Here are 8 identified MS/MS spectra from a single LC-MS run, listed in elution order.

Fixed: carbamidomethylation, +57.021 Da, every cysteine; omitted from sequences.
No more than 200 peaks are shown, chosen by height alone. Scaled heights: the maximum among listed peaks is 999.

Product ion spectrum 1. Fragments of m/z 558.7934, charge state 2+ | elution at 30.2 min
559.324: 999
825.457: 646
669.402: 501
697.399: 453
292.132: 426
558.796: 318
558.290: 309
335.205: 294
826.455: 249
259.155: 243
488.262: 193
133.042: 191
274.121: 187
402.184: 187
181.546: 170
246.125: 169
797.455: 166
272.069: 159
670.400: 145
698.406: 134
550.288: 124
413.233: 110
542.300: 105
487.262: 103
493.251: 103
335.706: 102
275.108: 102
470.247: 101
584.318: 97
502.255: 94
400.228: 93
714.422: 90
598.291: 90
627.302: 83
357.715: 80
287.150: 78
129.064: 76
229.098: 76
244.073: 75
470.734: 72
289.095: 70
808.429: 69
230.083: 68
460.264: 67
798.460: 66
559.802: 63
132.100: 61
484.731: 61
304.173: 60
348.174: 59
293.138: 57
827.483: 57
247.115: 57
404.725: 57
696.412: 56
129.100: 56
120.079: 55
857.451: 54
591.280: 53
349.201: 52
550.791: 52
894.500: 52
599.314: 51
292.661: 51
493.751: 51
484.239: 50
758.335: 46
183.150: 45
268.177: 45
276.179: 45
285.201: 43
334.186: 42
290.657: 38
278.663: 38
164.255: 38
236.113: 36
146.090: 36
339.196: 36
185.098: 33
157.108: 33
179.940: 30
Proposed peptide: KRDSPIQCI
Posterior probability: 99%
What each peak is:
132.10: y1
292.13: y2
285.20: b2
400.23: b3
487.26: b4
584.32: b5
292.66: b5²⁺
697.40: b6
349.20: b6²⁺
825.46: b7
413.23: b7²⁺
493.25: b8²⁺
274.12: y2-H2O
268.18: b2-NH3
808.43: b7-NH3
404.73: b7-NH3²⁺
484.24: b8-H2O²⁺
484.73: b8-NH3²⁺
669.40: a6
550.29: prec-NH3²⁺
558.80: prec²⁺
133.04: immonium C(cam)
293.14: y2 M+1
493.75: b8²⁺ M+1
550.79: prec-NH3²⁺ M+1
670.40: a6 M+1
698.41: b6 M+1
826.46: b7 M+1

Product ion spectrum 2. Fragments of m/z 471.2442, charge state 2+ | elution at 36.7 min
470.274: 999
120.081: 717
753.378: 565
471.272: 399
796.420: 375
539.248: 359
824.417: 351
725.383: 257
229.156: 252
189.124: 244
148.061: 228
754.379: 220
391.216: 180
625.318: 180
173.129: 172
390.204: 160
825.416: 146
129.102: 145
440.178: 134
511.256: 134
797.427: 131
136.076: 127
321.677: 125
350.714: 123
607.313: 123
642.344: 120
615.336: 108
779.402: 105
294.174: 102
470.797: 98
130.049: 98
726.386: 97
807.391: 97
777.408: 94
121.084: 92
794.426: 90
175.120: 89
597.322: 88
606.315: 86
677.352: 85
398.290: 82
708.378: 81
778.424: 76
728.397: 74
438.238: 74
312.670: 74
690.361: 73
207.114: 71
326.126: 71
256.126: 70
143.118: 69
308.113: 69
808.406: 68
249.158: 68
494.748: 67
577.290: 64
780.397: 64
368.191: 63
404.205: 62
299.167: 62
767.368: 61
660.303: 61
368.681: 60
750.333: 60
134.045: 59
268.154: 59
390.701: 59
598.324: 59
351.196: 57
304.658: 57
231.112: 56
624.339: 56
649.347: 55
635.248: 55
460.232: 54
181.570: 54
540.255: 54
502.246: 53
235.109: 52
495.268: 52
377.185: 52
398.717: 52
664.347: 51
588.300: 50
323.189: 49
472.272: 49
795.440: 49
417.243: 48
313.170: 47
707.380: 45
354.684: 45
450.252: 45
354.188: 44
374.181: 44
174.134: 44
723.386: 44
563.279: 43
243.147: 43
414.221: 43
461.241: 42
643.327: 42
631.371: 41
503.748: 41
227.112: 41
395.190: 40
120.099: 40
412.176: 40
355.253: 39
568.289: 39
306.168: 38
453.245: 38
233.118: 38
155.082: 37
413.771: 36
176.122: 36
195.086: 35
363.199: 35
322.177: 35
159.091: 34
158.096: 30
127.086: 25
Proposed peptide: FSRFSQAV
Posterior probability: 99%
What each peak is:
189.12: y2
707.38: y6
794.43: y7
235.11: b2
391.22: b3
625.32: b5
753.38: b6
377.19: b6²⁺
824.42: b7
690.36: y6-NH3
777.41: y7-NH3
374.18: b3-NH3
607.31: b5-H2O
368.19: b6-H2O²⁺
368.68: b6-NH3²⁺
807.39: b7-NH3
404.21: b7-NH3²⁺
207.11: a2
597.32: a5
725.38: a6
796.42: a7
120.08: immonium F
121.08: immonium F M+1
598.32: a5 M+1
726.39: a6 M+1
754.38: b6 M+1
797.43: a7 M+1
825.42: b7 M+1

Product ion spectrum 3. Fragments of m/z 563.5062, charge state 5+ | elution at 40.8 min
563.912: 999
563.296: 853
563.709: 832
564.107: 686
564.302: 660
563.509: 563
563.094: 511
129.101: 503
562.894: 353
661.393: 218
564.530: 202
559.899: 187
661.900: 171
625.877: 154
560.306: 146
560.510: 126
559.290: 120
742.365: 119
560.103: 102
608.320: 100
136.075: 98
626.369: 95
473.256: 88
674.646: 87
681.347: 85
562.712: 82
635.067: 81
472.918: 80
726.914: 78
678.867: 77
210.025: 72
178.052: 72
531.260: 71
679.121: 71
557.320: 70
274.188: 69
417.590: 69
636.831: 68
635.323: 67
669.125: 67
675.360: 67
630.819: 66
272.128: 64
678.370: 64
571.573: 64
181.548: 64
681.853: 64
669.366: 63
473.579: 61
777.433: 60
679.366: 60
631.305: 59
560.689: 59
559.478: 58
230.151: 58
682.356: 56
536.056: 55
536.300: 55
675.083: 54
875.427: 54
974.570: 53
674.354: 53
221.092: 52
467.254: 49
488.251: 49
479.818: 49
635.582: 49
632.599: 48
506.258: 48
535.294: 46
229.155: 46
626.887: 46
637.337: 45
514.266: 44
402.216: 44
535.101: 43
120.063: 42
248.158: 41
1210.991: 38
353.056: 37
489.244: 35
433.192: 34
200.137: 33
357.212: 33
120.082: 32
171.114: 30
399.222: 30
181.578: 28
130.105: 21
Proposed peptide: AAKMEVKKCVDTMAYEKRVLITKT
Posterior probability: 90%
What each peak is:
120.06: y1
248.16: y2
479.82: y8²⁺
625.88: y10²⁺
417.59: y10³⁺
661.39: y11²⁺
726.91: y12²⁺
777.43: y13²⁺
402.22: b4
531.26: b5
630.82: b11²⁺
681.35: b12²⁺
230.15: y2-H2O
559.90: prec-H2O⁵⁺
560.10: prec-NH3⁵⁺
563.51: prec⁵⁺
357.21: int. EVK
488.25: int. KMEV
136.08: immonium Y
560.31: prec-NH3⁵⁺ M+1
560.51: prec-NH3⁵⁺ M+2
563.71: prec⁵⁺ M+1
563.91: prec⁵⁺ M+2
661.90: y11²⁺ M+1
681.85: b12²⁺ M+1
682.36: b12²⁺ M+2

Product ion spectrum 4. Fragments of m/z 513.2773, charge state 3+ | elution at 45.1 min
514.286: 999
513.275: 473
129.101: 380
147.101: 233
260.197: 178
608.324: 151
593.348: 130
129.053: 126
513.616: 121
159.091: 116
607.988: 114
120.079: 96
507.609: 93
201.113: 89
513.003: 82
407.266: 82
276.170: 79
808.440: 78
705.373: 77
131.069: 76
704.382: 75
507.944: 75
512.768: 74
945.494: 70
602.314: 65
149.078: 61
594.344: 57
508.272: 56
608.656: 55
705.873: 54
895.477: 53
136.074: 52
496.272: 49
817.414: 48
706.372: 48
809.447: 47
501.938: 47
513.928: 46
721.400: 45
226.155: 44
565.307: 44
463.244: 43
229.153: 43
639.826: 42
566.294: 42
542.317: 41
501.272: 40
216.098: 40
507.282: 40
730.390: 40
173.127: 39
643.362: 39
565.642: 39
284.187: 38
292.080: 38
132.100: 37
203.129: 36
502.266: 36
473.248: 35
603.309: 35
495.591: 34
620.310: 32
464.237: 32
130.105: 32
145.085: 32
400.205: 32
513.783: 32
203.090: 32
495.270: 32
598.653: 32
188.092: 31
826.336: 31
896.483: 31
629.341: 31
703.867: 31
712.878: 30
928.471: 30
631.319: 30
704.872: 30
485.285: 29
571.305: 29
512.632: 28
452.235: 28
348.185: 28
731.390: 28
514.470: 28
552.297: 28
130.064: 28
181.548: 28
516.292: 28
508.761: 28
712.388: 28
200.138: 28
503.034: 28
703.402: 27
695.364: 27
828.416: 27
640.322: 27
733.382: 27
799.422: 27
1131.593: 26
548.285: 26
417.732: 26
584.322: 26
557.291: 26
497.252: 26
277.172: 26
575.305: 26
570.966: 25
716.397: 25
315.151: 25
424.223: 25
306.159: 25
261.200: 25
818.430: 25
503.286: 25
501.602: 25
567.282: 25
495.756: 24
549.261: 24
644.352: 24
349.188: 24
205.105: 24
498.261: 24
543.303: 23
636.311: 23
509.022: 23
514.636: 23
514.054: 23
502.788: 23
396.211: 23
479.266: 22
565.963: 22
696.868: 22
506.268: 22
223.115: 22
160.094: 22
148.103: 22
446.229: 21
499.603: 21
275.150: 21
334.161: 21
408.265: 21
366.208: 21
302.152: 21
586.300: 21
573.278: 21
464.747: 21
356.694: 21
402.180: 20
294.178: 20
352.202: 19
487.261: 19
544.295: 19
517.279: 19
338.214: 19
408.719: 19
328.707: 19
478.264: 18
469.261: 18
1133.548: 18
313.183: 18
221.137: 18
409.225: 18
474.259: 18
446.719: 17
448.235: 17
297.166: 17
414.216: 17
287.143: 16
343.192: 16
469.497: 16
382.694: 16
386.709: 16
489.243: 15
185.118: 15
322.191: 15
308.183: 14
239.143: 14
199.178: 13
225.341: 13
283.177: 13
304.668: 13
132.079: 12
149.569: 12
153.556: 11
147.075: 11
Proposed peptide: KPKGMTSSQWFKI
Posterior probability: 99%
What each peak is:
132.10: y1
260.20: y2
407.27: y3
593.35: y4
721.40: y5
808.44: y6
895.48: y7
448.24: y7²⁺
705.37: y12²⁺
226.16: b2
542.32: b5
643.36: b6
322.19: b6²⁺
730.39: b7
817.41: b8
945.49: b9
473.25: b9²⁺
566.29: b10²⁺
639.83: b11²⁺
703.87: b12²⁺
704.38: y5-NH3
396.21: y6-NH3²⁺
696.87: y12-NH3²⁺
313.18: b6-H2O²⁺
712.39: b7-H2O
356.69: b7-H2O²⁺
799.42: b8-H2O
400.21: b8-H2O²⁺
928.47: b9-NH3
464.24: b9-H2O²⁺
557.29: b10-H2O²⁺
631.32: b11-NH3²⁺
695.36: b12-NH3²⁺
507.28: prec-H2O³⁺
507.61: prec-NH3³⁺
283.18: int. PKG
402.18: int. SQW
414.22: int. PKGM
120.08: immonium F
159.09: immonium W
160.09: immonium W M+1
261.20: y2 M+1
507.94: prec-NH3³⁺ M+1
640.32: b11²⁺ M+1
705.87: y12²⁺ M+1
706.37: y12²⁺ M+2
731.39: b7 M+1
809.45: y6 M+1
896.48: y7 M+1

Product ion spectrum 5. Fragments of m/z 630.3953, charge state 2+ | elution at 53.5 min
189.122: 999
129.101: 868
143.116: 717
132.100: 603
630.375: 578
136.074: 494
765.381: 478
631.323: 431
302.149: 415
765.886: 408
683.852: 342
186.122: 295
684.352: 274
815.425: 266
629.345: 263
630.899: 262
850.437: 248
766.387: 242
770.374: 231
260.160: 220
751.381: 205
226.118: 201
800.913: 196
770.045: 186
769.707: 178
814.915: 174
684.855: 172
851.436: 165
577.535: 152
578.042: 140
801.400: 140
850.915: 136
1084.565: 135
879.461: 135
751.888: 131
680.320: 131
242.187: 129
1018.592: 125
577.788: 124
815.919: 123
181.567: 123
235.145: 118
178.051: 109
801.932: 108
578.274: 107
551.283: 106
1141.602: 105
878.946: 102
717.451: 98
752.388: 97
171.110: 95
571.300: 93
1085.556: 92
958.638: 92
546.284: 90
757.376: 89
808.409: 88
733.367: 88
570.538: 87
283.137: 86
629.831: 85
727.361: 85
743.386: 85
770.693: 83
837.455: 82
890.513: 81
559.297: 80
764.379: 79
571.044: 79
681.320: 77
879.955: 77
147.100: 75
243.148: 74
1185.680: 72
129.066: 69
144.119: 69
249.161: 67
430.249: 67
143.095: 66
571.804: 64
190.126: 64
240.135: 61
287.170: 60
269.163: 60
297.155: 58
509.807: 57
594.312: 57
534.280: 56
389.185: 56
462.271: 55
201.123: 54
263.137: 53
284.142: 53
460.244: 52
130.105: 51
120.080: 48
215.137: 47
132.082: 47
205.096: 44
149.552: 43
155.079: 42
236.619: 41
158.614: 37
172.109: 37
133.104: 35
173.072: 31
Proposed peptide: LKKFSLLKPW
Posterior probability: 90%
What each peak is:
205.10: y1
302.15: y2
430.25: y3
890.51: y7
1018.59: y8
509.81: y8²⁺
242.19: b2
717.45: b6
958.64: b8
120.08: immonium F
Looks chimeric with: GKTTYEKYLGPQYVAGI, 3+, precursor 630.00. Ions: y1 132.10, b2 186.12, y2 189.12, y3 260.16, b3 287.17, b5 551.28, b6 680.32, b9 1084.57

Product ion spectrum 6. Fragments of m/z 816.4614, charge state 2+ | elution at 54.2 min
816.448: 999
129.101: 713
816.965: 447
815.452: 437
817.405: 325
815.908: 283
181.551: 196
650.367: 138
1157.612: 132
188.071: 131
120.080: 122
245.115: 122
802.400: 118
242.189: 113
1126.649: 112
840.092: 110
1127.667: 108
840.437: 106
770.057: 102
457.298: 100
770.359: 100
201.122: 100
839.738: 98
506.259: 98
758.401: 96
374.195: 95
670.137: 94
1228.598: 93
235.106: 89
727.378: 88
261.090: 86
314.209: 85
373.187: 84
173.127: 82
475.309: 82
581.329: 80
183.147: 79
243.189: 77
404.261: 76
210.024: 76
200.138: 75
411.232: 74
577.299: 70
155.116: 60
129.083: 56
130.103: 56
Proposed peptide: KFKAPLEAVAAKMEV
Posterior probability: 90%
What each peak is:
506.26: y4
577.30: y5
1157.61: y11
404.26: b3
1126.65: b11
120.08: immonium F

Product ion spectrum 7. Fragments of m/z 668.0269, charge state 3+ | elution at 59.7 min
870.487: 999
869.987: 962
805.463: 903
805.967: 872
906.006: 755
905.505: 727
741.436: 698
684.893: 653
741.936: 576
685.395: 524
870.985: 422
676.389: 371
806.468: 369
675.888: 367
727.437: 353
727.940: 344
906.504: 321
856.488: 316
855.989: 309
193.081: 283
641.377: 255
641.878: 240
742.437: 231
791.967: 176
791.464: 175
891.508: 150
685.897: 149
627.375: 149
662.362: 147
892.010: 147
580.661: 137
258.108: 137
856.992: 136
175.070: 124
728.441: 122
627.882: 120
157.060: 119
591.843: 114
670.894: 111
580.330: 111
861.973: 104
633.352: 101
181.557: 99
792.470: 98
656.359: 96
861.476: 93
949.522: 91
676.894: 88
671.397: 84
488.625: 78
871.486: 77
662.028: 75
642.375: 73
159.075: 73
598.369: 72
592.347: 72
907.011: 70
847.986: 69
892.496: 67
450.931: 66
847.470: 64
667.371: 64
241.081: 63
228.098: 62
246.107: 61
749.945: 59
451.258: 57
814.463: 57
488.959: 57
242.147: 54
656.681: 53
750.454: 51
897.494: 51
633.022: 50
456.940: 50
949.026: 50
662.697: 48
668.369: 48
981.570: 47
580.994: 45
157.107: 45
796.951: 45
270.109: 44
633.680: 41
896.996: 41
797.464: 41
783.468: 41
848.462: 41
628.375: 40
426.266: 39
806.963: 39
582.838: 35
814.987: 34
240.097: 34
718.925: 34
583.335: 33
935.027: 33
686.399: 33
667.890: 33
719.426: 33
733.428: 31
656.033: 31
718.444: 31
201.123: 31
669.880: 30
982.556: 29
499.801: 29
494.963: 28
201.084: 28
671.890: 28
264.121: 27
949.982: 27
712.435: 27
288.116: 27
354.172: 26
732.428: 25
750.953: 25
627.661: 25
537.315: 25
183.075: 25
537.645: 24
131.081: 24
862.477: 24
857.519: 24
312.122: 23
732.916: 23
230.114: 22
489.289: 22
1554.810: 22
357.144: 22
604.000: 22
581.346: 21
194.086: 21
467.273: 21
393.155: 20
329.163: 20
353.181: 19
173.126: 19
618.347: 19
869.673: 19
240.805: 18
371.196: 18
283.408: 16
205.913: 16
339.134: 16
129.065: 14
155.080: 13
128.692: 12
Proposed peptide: RQLSLPRFPSVSLQEASS
Posterior probability: 99%
What each peak is:
193.08: y2
264.12: y3
598.37: b5
426.27: b7²⁺
499.80: b8²⁺
591.84: b10²⁺
641.38: b11²⁺
684.89: b12²⁺
741.44: b13²⁺
805.46: b14²⁺
869.99: b15²⁺
905.51: b16²⁺
949.03: b17²⁺
175.07: y2-H2O
246.11: y3-H2O
467.27: b4-H2O
581.35: b5-NH3
981.57: b8-NH3
582.84: b10-H2O²⁺
675.89: b12-H2O²⁺
732.43: b13-H2O²⁺
732.92: b13-NH3²⁺
796.95: b14-NH3²⁺
861.48: b15-NH3²⁺
897.00: b16-NH3²⁺
662.03: prec-H2O³⁺
662.36: prec-NH3³⁺
131.08: int. AS-CO
159.08: int. AS
201.12: int. LS
230.11: int. QE-CO
240.10: int. QE-H2O
258.11: int. QE
353.18: int. LQE-H2O
371.20: int. LQE
194.09: y2 M+1
583.34: b10-H2O²⁺ M+1
592.35: b10²⁺ M+1
641.88: b11²⁺ M+1
642.38: b11²⁺ M+2
662.70: prec-NH3³⁺ M+1
676.39: b12-H2O²⁺ M+1
676.89: b12-H2O²⁺ M+2
685.40: b12²⁺ M+1
685.90: b12²⁺ M+2
686.40: b12²⁺ M+3
741.94: b13²⁺ M+1
742.44: b13²⁺ M+2
805.97: b14²⁺ M+1
806.47: b14²⁺ M+2
806.96: b14²⁺ M+3
861.97: b15-NH3²⁺ M+1
862.48: b15-NH3²⁺ M+2
870.49: b15²⁺ M+1
870.99: b15²⁺ M+2
871.49: b15²⁺ M+3
897.49: b16-NH3²⁺ M+1
906.01: b16²⁺ M+1
906.50: b16²⁺ M+2
907.01: b16²⁺ M+3
949.52: b17²⁺ M+1

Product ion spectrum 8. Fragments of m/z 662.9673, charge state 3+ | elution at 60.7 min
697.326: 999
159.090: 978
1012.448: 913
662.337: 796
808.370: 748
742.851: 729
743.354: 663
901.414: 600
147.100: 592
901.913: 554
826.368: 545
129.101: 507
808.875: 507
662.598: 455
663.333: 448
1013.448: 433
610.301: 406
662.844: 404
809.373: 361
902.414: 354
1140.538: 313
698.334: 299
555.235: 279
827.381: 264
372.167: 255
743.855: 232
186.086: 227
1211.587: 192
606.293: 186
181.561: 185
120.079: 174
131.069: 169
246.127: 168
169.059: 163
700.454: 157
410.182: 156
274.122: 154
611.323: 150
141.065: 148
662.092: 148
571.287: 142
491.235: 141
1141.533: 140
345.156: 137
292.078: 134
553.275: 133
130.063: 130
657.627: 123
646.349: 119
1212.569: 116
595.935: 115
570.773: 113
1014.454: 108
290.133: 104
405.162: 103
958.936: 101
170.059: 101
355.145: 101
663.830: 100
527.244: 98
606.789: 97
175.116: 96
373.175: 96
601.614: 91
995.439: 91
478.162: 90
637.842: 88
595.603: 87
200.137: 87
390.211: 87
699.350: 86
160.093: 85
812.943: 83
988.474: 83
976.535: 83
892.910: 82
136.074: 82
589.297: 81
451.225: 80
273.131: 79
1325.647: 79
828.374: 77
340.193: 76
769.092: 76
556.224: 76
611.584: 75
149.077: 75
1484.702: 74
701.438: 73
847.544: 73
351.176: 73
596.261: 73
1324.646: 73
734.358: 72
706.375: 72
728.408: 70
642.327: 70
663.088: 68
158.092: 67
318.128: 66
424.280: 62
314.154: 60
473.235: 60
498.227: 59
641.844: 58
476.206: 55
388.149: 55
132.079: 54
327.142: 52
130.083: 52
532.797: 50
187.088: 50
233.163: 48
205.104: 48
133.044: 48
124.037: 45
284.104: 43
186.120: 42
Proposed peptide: ANWMCLAKWESGYNTR
Posterior probability: 99%
What each peak is:
175.12: y1
390.21: y3
553.28: y4
610.30: y5
697.33: y6
826.37: y7
1012.45: y8
1140.54: y9
570.77: y9²⁺
1211.59: y10
606.29: y10²⁺
1324.65: y11
1484.70: y12
742.85: y12²⁺
808.37: y13²⁺
901.41: y14²⁺
186.09: b2
372.17: b3
995.44: y8-NH3
892.91: y14-NH3²⁺
169.06: b2-NH3
355.15: b3-NH3
158.09: a2
200.14: int. AK
246.13: int. CL-CO
274.12: int. CL
290.13: int. WM-CO
292.08: int. MC
318.13: int. WM
345.16: int. CLA
405.16: int. MCL
133.04: immonium C(cam)
136.07: immonium Y
159.09: immonium W
160.09: immonium W M+1
187.09: b2 M+1
698.33: y6 M+1
743.35: y12²⁺ M+1
743.86: y12²⁺ M+2
808.88: y13²⁺ M+1
809.37: y13²⁺ M+2
901.91: y14²⁺ M+1
902.41: y14²⁺ M+2
1013.45: y8 M+1
1014.45: y8 M+2
1141.53: y9 M+1
1325.65: y11 M+1

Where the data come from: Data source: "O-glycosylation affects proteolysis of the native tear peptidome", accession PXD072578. The specimen is from Homo sapiens. Endogenous (native) tear fluid peptides were profiled to characterise circulating O-glycopeptides and how O-glycan proximity affects proteolytic cleavage. Tear fluid from two individual donors and one pooled sample was analysed label-free without enzymatic digestion. Measurement was carried out with no protease digestion. For these measurements the instrument was Orbitrap Eclipse and fragmentation was done by HCD.